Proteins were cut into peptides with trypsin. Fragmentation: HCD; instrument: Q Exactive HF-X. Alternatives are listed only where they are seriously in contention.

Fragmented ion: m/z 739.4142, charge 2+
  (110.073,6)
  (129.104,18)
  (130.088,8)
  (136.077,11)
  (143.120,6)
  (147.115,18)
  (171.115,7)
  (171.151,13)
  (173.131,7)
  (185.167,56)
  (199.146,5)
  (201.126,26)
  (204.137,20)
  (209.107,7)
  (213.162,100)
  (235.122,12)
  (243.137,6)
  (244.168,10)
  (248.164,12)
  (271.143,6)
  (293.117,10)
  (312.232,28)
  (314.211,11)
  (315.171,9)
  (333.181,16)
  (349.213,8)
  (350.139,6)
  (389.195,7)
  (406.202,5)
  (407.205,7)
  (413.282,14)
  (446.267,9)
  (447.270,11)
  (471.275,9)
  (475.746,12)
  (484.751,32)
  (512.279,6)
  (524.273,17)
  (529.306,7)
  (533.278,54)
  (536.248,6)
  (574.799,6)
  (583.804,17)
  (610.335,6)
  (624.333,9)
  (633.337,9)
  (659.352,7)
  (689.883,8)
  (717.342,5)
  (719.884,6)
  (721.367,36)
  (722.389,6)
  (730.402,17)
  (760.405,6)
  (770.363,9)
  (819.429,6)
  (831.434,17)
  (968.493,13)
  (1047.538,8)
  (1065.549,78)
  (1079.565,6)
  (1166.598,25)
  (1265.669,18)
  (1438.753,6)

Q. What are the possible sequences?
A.
* VLVTPHTAFYTTK - very strong

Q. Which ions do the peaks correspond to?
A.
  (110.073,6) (H immonium)
  (129.104,18) (y1-18)
  (130.088,8) (y1-17)
  (136.077,11) (Y immonium)
  (143.120,6) (none)
  (147.115,18) (y1)
  (171.115,7) (none)
  (171.151,13) (none)
  (173.131,7) (int(VT-28))
  (185.167,56) (a2)
  (199.146,5) (none)
  (201.126,26) (int(VT))
  (204.137,20) (none)
  (209.107,7) (none)
  (213.162,100) (b2)
  (235.122,12) (int(PH))
  (243.137,6) (none)
  (244.168,10) (none)
  (248.164,12) (y2)
  (271.143,6) (none)
  (293.117,10) (none)
  (312.232,28) (b3)
  (314.211,11) (int(LVT))
  (315.171,9) (none)
  (333.181,16) (none)
  (349.213,8) (y3)
  (350.139,6) (none)
  (389.195,7) (none)
  (406.202,5) (none)
  (407.205,7) (none)
  (413.282,14) (b4)
  (446.267,9) (none)
  (447.270,11) (none)
  (471.275,9) (none)
  (475.746,12) (y8-18^2)
  (484.751,32) (y8^2)
  (512.279,6) (y4)
  (524.273,17) (y9-18^2)
  (529.306,7) (none)
  (533.278,54) (y9^2)
  (536.248,6) (none)
  (574.799,6) (y10-18^2)
  (583.804,17) (y10^2)
  (610.335,6) (none)
  (624.333,9) (y11-18^2)
  (633.337,9) (y11^2)
  (659.352,7) (y5)
  (689.883,8) (y12^2)
  (717.342,5) (int(PHTAFY))
  (719.884,6) (none)
  (721.367,36) (none)
  (722.389,6) (none)
  (730.402,17) (none)
  (760.405,6) (none)
  (770.363,9) (none)
  (819.429,6) (none)
  (831.434,17) (y7)
  (968.493,13) (y8)
  (1047.538,8) (y9-18)
  (1065.549,78) (y9)
  (1079.565,6) (none)
  (1166.598,25) (y10)
  (1265.669,18) (y11)
  (1438.753,6) (none)

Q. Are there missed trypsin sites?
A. There are none.

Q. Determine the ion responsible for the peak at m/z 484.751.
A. The m/z 484.751 peak is y8^2, meaning the last 8 residues (HTAFYTTK), charge 2+.